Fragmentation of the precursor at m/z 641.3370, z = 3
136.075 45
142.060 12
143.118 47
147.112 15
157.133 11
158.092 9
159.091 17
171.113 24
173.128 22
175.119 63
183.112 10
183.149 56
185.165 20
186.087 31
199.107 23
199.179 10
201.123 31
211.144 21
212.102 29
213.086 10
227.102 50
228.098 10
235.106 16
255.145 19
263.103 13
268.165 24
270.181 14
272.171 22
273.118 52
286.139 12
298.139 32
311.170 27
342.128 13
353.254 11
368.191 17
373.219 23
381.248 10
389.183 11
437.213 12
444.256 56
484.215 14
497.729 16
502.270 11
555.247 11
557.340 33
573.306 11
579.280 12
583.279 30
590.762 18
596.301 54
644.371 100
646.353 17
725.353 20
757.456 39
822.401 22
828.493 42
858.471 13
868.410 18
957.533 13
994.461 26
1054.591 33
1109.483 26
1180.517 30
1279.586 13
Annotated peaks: 175.119 (y1 +R); 272.171 (y2 +P); 373.219 (y3 +T); 444.256 (y4 +A); 557.340 (y5 +L); 644.371 (y6 +S); 757.456 (y7 +L); 828.493 (y8 +A); 957.533 (y9 +E); 1054.591 (y10 +P); 273.118 (b2 +(+57.02)-TN); 484.215 (b4 +PN); 583.279 (b5 +V); 868.410 (b8 +GLD); 158.092 (y1-NH3); 255.145 (y2-NH3); 270.181 (internal VGL); 286.139 (internal GLD); 298.139 (internal PEA); 311.170 (internal PNV); 342.128 (internal DPE); 368.191 (internal PNVG); 596.301 (internal PNVGLD)
What it could be: {"(+57.02)-TNPNVGLDPEALSLATPR": "fair"}
Observed mass: 1920.989 Da

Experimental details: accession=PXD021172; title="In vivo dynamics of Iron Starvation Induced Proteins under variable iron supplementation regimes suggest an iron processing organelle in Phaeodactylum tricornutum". Sampled organism(s): Phaeodactylum tricornutum. Sample conditions: material: cells. Digestion protease: trypsin. Run on Q Exactive Plus.